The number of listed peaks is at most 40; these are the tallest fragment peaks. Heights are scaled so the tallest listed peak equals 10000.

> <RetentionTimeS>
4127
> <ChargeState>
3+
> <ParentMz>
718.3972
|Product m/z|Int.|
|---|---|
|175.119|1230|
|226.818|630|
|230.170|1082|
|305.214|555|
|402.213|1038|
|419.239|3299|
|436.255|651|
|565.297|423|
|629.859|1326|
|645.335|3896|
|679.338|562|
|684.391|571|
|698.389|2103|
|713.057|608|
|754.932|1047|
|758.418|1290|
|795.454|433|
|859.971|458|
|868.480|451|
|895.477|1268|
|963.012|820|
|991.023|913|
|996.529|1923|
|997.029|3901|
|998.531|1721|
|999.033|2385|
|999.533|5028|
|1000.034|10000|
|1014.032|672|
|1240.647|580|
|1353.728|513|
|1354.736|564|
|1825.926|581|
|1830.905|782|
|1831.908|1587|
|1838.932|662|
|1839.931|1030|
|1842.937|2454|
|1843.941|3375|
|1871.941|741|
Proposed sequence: (tmtpro)-MENFK(tmtpro)HLPEPFR - 99%
Calculated monoisotopic mass: 2152.1749 Da; Mass error: -2.4 ppm; Precursor neutral mass: 2152.170 Da
Ion assignments: y1 175.119, whole tag 305.214, y3-NH3 402.213, y3 419.239, b1 436.255, b2 565.297, b5++ 629.859, y5 645.335, b3 679.338, b6++ 698.389, b7++ 754.932, y6 758.418, y7 895.477

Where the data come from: The protein sample was treated with trypsin for digestion. Note that the instrument was Orbitrap Fusion Lumos.